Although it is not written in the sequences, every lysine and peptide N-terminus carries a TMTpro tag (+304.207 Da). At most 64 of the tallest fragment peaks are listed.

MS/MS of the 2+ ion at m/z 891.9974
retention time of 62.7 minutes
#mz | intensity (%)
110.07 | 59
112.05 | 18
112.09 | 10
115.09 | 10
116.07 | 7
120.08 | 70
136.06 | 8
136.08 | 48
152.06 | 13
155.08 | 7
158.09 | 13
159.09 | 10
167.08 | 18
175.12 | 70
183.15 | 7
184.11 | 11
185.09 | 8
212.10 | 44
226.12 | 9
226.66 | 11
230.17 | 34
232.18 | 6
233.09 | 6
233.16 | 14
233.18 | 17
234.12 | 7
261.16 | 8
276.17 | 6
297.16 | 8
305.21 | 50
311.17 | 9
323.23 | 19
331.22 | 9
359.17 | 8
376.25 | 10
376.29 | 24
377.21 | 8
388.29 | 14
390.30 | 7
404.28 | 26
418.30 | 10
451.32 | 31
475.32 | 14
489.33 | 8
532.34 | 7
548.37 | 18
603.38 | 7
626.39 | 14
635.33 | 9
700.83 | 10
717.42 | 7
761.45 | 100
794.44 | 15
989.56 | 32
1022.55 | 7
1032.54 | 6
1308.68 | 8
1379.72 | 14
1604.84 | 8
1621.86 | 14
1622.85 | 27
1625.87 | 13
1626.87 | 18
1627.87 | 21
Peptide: VAGFDLDGTLITTR (firm, 99%)
Monoisotopic mass: 1781.9848 Da | Precursor mass error: -2.6 ppm | Explained intensity: 41% | Cleavages seen: 9 of 13 | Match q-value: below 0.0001 | Organism: Homo sapiens | Residues whose order the peaks leave open: F4-D5, L6-D7, G8-T9
What each peak is: 175.12 = y1+ | 276.17 = y2+ | 377.21 = y3+ | 603.38 = y5+ | 761.45 = y7+ | 989.56 = y9+ | 1308.68 = y12+ | 1379.72 = y13+ | 404.28 = b1+ | 475.32 = b2+ | 532.34 = b3+ | 794.44 = b5+ | 1022.55 = b7+ | 158.09 = y1-NH3+ | 376.29 = a1+ | 112.09 = immonium R-NH3 | 120.08 = immonium F | 305.21 = intact tag

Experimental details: The biological material was derived from Homo sapiens. Conditions of this sample: strain: LNCaP; material: nuclear lysate. Proteolysis: trypsin. Instrument used: Orbitrap Exploris 480. Fragmentation used: HCD.